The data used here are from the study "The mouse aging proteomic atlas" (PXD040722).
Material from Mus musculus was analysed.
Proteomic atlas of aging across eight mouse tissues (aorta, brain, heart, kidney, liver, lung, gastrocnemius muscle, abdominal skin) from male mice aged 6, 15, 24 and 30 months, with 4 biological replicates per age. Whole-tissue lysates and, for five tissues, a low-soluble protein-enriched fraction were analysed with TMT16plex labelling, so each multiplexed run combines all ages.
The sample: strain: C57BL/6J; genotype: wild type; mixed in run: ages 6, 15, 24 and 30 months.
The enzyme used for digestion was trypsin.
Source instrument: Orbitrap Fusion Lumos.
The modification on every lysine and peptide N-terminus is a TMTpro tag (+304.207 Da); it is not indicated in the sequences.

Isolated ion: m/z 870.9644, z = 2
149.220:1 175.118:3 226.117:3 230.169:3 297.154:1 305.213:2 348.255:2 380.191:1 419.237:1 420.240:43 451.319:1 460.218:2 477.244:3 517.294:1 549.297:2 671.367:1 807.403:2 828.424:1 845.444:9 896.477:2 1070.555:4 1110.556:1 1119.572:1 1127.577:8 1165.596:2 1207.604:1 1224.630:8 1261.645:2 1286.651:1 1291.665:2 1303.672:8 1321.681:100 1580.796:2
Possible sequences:
- DPPGPQPQASSSIR (almost certain)
Mods: only the fixed ones | Mass error: +0.9 ppm | Cleavages seen: 7 of 13 | Protein match: Pro-interleukin-16 (Il16, O54824) | Location: 821-834 | Organism: Mus musculus | Observed mass: 1739.914 Da | Residues the ladder does not order: P5-Q6, P7-A9, S10-I13
Peak annotations: {"y1": 175.118, "int(PQ)": 226.117, "int(PQA)": 297.154, "tag ion": 305.213, "int(PGPQ)": 380.191, "b1": 420.240, "int(PPGPQ)": 477.244, "b2": 517.294, "y5": 549.297, "b4": 671.367, "y8-NH3": 828.424, "y8": 845.444, "b6": 896.477, "y10": 1070.555, "y11-NH3": 1110.556, "y11": 1127.577, "y12-NH3": 1207.604, "y12": 1224.630, "b10-H2O": 1261.645, "y13-H2O": 1303.672, "y13": 1321.681}